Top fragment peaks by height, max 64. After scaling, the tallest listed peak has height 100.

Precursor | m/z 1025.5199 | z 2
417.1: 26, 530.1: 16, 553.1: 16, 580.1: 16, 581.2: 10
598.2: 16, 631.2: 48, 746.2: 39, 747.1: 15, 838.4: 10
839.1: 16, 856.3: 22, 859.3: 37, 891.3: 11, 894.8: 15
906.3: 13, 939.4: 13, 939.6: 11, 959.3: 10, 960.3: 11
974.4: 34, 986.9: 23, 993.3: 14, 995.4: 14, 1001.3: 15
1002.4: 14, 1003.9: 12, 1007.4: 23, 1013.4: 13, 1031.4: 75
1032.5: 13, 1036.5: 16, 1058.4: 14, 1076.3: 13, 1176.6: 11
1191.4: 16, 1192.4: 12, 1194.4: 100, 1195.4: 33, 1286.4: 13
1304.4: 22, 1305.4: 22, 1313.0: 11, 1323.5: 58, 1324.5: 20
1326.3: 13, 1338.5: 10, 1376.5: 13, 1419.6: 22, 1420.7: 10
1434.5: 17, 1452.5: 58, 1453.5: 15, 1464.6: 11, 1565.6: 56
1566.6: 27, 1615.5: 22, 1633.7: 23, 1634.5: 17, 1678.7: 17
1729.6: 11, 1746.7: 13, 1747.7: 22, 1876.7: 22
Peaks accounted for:
* 417.1 = y3 +LER
* 530.1 = y4 +L
* 631.2 = y5 +T
* 746.2 = y6 +D
* 859.3 = y7 +L
* 974.4 = y8 +D
* 1031.4 = y9 +G
* 1194.4 = y10 +Y
* 1323.5 = y11 +E
* 1452.5 = y12 +E
* 1565.6 = y13 +L
* 1678.7 = y14 +L
* 939.4 = y16^2 +AQ
* 598.2 = b6
* 856.3 = b8 +EE
* 1076.3 = b10 +YG
* 1191.4 = b11 +D
* 1304.4 = b12 +L
* 1419.6 = b13 +D
* 1633.7 = b15 +TL
* 1746.7 = b16 +L
* 1434.5 = y12-H2O
* 580.1 = b6-H2O
* 838.4 = b8-H2O
* 1001.3 = b9-H2O
* 1058.4 = b10-H2O
* 1286.4 = b12-H2O
* 1729.6 = b16-NH3
* 747.1 = y6 13C
* 1032.5 = y9 13C
* 1192.4 = b11 13C
* 1195.4 = y10 13C
* 1324.5 = y11 13C
* 1420.7 = b13 13C
* 1453.5 = y12 13C
* 1566.6 = y13 13C
ID: TAAQLLEEYGDLDTLLER
Confidence: firm, 99%
Competing matches: nothing close
Mods: none
Chemical formula: C89H144N22O33
Calculated mass: 2049.0266 Da
Mass error: -0.7 ppm
Explained intensity: 70%
Neutral mass: 2049.025 Da
Order not shown by the fragments: T1-A2, A3-Q4, E17-R18

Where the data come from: Material from Rhizobium cf. leguminosarum was analysed. Recorded for this sample: material: whole cell lysate; treatment: sulfoquinovose. Proteins were proteolysed with trypsin. Acquisition details: instrument LTQ Orbitrap Elite, fragmentation CID. Fragment tolerance: 0.5 m/z.